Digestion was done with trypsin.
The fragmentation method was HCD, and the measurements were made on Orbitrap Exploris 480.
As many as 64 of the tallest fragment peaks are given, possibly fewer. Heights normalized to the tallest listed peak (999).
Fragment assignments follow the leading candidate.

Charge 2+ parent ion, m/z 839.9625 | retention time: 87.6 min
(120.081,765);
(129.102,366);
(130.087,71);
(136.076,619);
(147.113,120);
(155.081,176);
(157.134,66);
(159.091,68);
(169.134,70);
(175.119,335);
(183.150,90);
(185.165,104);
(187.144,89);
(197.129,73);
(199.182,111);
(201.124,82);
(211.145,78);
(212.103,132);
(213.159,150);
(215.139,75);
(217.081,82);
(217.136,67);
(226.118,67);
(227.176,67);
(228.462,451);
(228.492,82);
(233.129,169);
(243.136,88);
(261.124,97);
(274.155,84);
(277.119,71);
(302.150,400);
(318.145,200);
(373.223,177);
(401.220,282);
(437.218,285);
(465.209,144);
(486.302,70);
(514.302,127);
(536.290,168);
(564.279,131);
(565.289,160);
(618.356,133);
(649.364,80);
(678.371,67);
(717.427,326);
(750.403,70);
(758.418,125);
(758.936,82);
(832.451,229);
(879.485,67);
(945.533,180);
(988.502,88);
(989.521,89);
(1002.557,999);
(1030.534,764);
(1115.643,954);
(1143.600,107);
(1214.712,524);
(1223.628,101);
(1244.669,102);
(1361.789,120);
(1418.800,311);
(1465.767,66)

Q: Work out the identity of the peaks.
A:
y1 +R	175.119
y6	618.356
y7 +V	717.427
y8 +D	832.451
y9 +L	945.533
y10 +G	1002.557
y11 +L	1115.643
y12 +V	1214.712
y13 +F	1361.789
y14 +G	1418.800
b2 +YP	261.124
b3 +G	318.145
b4 +F	465.209
b5 +V	564.279
a2	233.129
a4	437.218
a5	536.290
int(PG)	155.081
int(VL-CO)	185.165
int(VL)	213.159
int(PGF)	302.150
int(PGFV)	401.220
int(PGFVL)	514.302
immonium F	120.081
immonium Y	136.076

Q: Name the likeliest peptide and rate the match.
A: YPGFVLGLDVGSSVIR
Match confidence: very high, 99%

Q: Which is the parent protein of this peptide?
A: Glycerol kinase 5 (GK5, Q6ZS86), residues 17 to 32.

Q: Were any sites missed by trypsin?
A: No missed sites.

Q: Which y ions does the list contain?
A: y1, y6, y7, y8, y9, y10, y11, y12, y13 and y14.

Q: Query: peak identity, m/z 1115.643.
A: The peak at m/z 1115.643 comes from y11, that is, the last 11 residues (LGLDVGSSVIR), charge 1+.